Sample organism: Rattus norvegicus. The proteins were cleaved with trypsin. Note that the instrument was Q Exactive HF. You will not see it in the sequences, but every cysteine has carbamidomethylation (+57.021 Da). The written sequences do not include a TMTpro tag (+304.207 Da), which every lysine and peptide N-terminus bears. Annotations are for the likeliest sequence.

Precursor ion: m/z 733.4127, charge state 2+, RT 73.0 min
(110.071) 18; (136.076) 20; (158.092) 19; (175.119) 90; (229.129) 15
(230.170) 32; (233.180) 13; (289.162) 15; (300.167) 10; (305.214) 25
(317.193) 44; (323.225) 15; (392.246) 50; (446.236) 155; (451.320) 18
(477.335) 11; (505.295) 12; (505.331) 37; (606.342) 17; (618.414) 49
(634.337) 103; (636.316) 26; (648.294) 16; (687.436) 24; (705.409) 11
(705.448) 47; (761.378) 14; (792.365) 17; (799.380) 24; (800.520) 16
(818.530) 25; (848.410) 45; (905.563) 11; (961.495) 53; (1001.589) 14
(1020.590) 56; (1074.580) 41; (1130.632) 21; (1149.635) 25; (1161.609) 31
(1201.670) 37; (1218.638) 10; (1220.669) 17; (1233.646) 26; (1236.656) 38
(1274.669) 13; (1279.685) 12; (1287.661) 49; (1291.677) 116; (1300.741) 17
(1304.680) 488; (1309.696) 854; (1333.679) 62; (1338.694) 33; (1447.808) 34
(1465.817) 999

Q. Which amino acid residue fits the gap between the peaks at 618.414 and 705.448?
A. gap=87.034; residue=serine (S); residue mass=87.032

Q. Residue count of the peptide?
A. It contains 11 residues.

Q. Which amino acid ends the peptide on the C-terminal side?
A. Arginine (R)

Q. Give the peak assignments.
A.
mz,ion
175.12,y1+ +R
317.19,y3+ +AA
446.24,y4+ +E
648.29,y6+ +SD
761.38,y7+ +I
848.41,y8+ +S
961.50,y9+ +L
1074.58,y10+ +I
392.25,b1+ +S
505.33,b2+ +I
618.41,b3+ +L
705.45,b4+ +S
818.53,b5+ +I
905.56,b6+ +S
1020.59,b7+ +D
1149.64,b8+ +E
1220.67,b9+ +A
158.09,y1-NH3+
229.13,y2-NH3+
300.17,y3-NH3+
687.44,b4-H2O+
800.52,b5-H2O+
477.34,a2+
1465.82,p+
305.21,whole tag

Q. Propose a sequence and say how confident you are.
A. SILSISDEAAR - 0.99